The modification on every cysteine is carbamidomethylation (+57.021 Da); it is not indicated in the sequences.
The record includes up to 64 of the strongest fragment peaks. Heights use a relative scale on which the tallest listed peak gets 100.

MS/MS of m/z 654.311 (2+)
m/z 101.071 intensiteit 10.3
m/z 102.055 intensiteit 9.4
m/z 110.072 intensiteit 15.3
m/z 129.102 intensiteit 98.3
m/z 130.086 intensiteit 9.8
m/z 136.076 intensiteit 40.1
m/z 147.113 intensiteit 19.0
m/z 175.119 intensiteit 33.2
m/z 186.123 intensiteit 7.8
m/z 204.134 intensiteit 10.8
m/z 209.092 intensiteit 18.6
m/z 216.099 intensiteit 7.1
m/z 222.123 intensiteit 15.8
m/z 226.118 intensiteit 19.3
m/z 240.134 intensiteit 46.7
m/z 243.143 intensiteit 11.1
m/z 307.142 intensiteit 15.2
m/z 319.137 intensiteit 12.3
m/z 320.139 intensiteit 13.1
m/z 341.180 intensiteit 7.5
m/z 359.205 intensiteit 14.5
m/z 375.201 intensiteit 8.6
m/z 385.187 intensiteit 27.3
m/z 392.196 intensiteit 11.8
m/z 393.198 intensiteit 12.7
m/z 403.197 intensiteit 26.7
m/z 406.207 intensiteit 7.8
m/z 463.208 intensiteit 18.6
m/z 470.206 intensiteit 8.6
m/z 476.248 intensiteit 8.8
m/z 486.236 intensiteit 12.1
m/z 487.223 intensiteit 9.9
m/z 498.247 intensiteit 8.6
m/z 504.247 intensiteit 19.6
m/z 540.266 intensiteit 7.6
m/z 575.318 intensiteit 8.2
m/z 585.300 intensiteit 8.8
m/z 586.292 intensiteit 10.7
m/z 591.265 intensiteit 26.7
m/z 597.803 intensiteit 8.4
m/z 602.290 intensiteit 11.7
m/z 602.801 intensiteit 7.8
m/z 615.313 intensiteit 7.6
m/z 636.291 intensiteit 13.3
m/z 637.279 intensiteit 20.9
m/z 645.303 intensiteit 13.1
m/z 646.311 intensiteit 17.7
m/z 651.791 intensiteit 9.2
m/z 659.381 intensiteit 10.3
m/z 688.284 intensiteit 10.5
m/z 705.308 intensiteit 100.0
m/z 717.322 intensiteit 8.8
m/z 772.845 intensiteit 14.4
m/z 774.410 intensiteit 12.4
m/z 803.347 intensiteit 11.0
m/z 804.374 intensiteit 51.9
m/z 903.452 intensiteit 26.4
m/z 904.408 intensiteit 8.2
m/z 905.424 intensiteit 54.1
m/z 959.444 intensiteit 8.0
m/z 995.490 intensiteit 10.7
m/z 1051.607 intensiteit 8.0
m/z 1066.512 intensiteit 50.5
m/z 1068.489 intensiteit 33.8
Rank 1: [Gln->pyro-Glu]-QKYTVNQCQR (99%)
Mods: cyclisation to pyroglutamate on the N-terminus; Intensity explained: 49%; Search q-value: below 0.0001; Source protein: Ceruloplasmin (Cp, Q61147); Taxon: Mus musculus; Measured neutral mass: 1306.607 Da; Stretches of unproven order: Q1-K2, C8-Q9
Peak identities:
m/z 101.071 intensiteit 10.3 Imm-Q
m/z 102.055 intensiteit 9.4 ?
m/z 110.072 intensiteit 15.3 ?
m/z 129.102 intensiteit 98.3 ?
m/z 130.086 intensiteit 9.8 ?
m/z 136.076 intensiteit 40.1 Imm-Y
m/z 147.113 intensiteit 19.0 ?
m/z 175.119 intensiteit 33.2 y1
m/z 186.123 intensiteit 7.8 ?
m/z 204.134 intensiteit 10.8 ?
m/z 209.092 intensiteit 18.6 ?
m/z 216.099 intensiteit 7.1 ?
m/z 222.123 intensiteit 15.8 b2-H2O
m/z 226.118 intensiteit 19.3 ?
m/z 240.134 intensiteit 46.7 b2
m/z 243.143 intensiteit 11.1 ?
m/z 307.142 intensiteit 15.2 ?
m/z 319.137 intensiteit 12.3 ?
m/z 320.139 intensiteit 13.1 ?
m/z 341.180 intensiteit 7.5 ?
m/z 359.205 intensiteit 14.5 ?
m/z 375.201 intensiteit 8.6 a3
m/z 385.187 intensiteit 27.3 b3-H2O
m/z 392.196 intensiteit 11.8 ?
m/z 393.198 intensiteit 12.7 ?
m/z 403.197 intensiteit 26.7 b3
m/z 406.207 intensiteit 7.8 ?
m/z 463.208 intensiteit 18.6 y3
m/z 470.206 intensiteit 8.6 ?
m/z 476.248 intensiteit 8.8 a4
m/z 486.236 intensiteit 12.1 b4-H2O
m/z 487.223 intensiteit 9.9 b4-NH3
m/z 498.247 intensiteit 8.6 ?
m/z 504.247 intensiteit 19.6 b4
m/z 540.266 intensiteit 7.6 ?
m/z 575.318 intensiteit 8.2 ?
m/z 585.300 intensiteit 8.8 b5-H2O
m/z 586.292 intensiteit 10.7 b5-NH3
m/z 591.265 intensiteit 26.7 y4
m/z 597.803 intensiteit 8.4 ?
m/z 602.290 intensiteit 11.7 ?
m/z 602.801 intensiteit 7.8 ?
m/z 615.313 intensiteit 7.6 ?
m/z 636.291 intensiteit 13.3 ?
m/z 637.279 intensiteit 20.9 ?
m/z 645.303 intensiteit 13.1 precursor-H2O²⁺
m/z 646.311 intensiteit 17.7 ?
m/z 651.791 intensiteit 9.2 ?
m/z 659.381 intensiteit 10.3 ?
m/z 688.284 intensiteit 10.5 y5-NH3
m/z 705.308 intensiteit 100.0 y5
m/z 717.322 intensiteit 8.8 ?
m/z 772.845 intensiteit 14.4 ?
m/z 774.410 intensiteit 12.4 ?
m/z 803.347 intensiteit 11.0 ?
m/z 804.374 intensiteit 51.9 y6
m/z 903.452 intensiteit 26.4 ?
m/z 904.408 intensiteit 8.2 ?
m/z 905.424 intensiteit 54.1 y7
m/z 959.444 intensiteit 8.0 ?
m/z 995.490 intensiteit 10.7 ?
m/z 1051.607 intensiteit 8.0 ?
m/z 1066.512 intensiteit 50.5 ?
m/z 1068.489 intensiteit 33.8 y8

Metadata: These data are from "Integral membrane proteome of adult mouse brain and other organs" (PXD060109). The biological source of the sample is Mus musculus. Sample conditions: genotype: wild type; material: lung; extract: integral membrane fraction (carbonate-extracted); time: adult. enzyme=trypsin.